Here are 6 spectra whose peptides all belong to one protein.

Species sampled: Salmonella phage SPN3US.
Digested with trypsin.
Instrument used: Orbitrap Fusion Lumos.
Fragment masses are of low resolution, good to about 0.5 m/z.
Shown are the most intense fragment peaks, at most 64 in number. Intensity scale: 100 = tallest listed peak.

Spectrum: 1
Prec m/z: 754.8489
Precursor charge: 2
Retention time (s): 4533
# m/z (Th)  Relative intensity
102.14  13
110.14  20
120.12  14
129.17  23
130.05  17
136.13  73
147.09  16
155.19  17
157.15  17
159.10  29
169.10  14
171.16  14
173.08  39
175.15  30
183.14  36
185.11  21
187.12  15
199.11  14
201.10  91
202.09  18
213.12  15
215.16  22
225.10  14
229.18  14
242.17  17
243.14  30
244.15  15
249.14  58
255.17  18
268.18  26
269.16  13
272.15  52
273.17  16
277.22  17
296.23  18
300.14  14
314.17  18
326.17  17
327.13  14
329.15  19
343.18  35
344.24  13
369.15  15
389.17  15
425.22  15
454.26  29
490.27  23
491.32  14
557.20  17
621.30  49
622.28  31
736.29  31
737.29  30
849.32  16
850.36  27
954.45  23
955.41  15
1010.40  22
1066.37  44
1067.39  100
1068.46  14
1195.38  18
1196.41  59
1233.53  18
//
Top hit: EAIEGC[+57.0215]LDMFAPR 0.99
Fragment annotation:
102.14,a1
120.12,Imm-F
157.15,y1-18
173.08,a2
175.15,y1
183.14,b2-18
201.10,b2
255.17,y2-17
272.15,y2
296.23,b3-18
314.17,b3
326.17,y3-17
343.18,y3
425.22,b4-18
490.27,y4
621.30,y5
736.29,y6
849.32,y7
1066.37,y9
1195.38,y10

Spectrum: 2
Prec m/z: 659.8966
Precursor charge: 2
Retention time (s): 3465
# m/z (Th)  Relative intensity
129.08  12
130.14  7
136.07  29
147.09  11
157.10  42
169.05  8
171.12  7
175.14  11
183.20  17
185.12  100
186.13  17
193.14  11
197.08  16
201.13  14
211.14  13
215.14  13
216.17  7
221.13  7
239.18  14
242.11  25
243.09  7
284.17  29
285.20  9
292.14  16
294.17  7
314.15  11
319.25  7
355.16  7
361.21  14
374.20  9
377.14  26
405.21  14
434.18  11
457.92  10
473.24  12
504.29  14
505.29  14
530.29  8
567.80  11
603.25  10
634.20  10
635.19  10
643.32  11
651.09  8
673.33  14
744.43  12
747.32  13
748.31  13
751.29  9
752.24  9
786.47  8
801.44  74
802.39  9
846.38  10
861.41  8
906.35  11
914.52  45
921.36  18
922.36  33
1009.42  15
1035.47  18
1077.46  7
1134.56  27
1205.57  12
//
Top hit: IAGYLGTLNLRK 0.99
Fragment annotation:
129.08,y1-18
136.07,Imm-Y
147.09,y1
157.10,a2
185.12,b2
242.11,b3
377.14,a4
405.21,b4
457.92,y8^2
530.29,y4
567.80,y10^2
603.25,y11^2
643.32,y5
651.09,p-18^2
744.43,y6
801.44,y7
802.39,y7 isotope
914.52,y8
1077.46,y9
1134.56,y10
1205.57,y11

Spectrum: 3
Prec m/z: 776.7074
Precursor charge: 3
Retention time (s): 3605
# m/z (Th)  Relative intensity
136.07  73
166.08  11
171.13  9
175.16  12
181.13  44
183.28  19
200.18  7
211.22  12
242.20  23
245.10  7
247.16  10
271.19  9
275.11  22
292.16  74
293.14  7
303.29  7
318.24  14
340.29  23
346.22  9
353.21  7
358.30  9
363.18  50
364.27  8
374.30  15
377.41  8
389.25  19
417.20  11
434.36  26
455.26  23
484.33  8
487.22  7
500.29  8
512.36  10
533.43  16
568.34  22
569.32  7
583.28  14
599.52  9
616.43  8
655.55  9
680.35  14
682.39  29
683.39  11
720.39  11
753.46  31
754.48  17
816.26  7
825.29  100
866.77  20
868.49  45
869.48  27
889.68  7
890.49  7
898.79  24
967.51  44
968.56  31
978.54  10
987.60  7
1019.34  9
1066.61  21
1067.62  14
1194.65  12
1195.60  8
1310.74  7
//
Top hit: YQAAVM[+15.9949]PLEDGAVVDANGHAQR 0.99
Fragment annotation:
136.07,Imm-Y
175.16,y1
275.11,b2-17
292.16,b2
303.29,y2
346.22,b3-17
363.18,b3
364.27,b3 isotope
374.30,y3
377.41,y7^2
389.25,b7^2
417.20,b4-17
434.36,b4
484.33,y9^2
533.43,b5
568.34,y5
599.52,y17^3
655.55,y13^2
680.35,b6
682.39,y6
683.39,y6 isotope
753.46,y7
754.48,y7 isotope
825.29,y16^2
868.49,y8
869.48,y8 isotope
889.68,y17-18^2
890.49,b8
898.79,y17^2
967.51,y9
968.56,y9 isotope
1019.34,y20^2
1066.61,y10
1067.62,y10 isotope
1194.65,y12
1195.60,y12 isotope

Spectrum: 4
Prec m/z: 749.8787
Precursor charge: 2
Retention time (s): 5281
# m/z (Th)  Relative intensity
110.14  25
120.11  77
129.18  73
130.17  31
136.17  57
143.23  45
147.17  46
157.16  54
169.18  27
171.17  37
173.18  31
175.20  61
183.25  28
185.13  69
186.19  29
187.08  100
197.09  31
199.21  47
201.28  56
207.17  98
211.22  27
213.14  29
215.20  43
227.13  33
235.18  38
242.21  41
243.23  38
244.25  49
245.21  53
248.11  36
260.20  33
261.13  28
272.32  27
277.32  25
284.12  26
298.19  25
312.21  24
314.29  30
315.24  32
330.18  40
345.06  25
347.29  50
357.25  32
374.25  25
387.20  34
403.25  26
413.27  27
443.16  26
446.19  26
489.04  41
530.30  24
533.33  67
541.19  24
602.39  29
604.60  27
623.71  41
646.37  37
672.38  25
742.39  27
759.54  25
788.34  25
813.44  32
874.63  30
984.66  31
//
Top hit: SFQDM[+15.9949]DLISVVTK 0.99
Fragment annotation:
120.11,Imm-F
129.18,y1-18
147.17,y1
207.17,a2
235.18,b2
248.11,y2
345.06,b3-18
347.29,y3
533.33,y5
646.37,y6
759.54,y7
874.63,y8

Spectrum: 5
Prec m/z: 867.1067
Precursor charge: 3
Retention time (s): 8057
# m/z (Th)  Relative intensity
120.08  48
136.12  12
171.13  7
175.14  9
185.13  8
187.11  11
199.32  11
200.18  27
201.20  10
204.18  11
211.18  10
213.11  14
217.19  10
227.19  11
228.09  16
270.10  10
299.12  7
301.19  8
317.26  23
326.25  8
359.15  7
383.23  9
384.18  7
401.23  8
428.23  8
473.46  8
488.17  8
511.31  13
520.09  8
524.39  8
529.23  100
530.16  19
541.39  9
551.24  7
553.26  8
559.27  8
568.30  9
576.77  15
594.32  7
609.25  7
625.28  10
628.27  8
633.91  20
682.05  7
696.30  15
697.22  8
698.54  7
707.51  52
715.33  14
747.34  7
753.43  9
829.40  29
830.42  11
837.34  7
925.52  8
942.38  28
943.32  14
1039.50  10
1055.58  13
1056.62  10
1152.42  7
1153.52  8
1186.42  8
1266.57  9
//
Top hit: NIMEAHGLTNANFMIINSVPDLGK 0.99
Fragment annotation:
120.08,Imm-F
187.11,y2-17
200.18,a2
204.18,y2
228.09,b2
299.12,y3-18
317.26,y3
359.15,b3
488.17,b4
511.31,y5-18
529.23,y5
530.16,y5 isotope
541.39,b10^2
559.27,b5
576.77,b11^2
594.32,y11^2
625.28,b12-17^2 or b12-18^2
628.27,y6
633.91,b12^2
696.30,b6
697.22,b6 isotope
707.51,b13^2
715.33,y7
753.43,b7
829.40,y8
830.42,y8 isotope
925.52,y9-17
942.38,y9
943.32,y9 isotope
1055.58,y10
1152.42,b11
1186.42,y22^2 or y11
1266.57,b12

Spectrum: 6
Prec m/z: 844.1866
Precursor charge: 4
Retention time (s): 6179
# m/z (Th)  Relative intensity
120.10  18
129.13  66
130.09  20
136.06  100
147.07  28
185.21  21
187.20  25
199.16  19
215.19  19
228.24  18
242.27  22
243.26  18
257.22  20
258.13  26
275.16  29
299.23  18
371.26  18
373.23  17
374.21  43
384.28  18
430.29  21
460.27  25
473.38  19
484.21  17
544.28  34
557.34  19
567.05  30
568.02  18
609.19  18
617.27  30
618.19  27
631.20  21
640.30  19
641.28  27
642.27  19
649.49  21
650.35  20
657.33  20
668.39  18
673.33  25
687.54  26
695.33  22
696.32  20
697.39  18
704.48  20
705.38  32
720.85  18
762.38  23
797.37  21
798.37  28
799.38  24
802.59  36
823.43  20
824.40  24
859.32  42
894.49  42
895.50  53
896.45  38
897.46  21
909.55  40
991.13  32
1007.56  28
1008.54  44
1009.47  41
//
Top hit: LKETTNNGQEDYYTITELFNKDVLAVVQK 0.99
Fragment annotation:
120.10,Imm-F
129.13,y1-18
136.06,Imm-Y
147.07,y1
242.27,b2
258.13,y2-17
275.16,y2
371.26,b3
374.21,y3
473.38,y4
544.28,y5
557.34,y10^2
657.33,y6
687.54,y12^2 or b6
802.59,y14^2
859.32,y15^2
909.55,y16^2
991.13,y17^2

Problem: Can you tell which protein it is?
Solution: Uncharacterized protein (SPN3US_0022, G5DEB5).

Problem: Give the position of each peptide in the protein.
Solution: LKETTNNGQEDYYTITELFNKDVLAVVQK (121-149), NIMEAHGLTNANFMIINSVPDLGK (150-173), IAGYLGTLNLRK (195-206), YQAAVMPLEDGAVVDANGHAQR (210-231), EAIEGCLDMFAPR (369-381), SFQDMDLISVVTK (483-495).

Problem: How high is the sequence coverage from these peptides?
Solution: Residue count: 113 covered of 617 total (18%).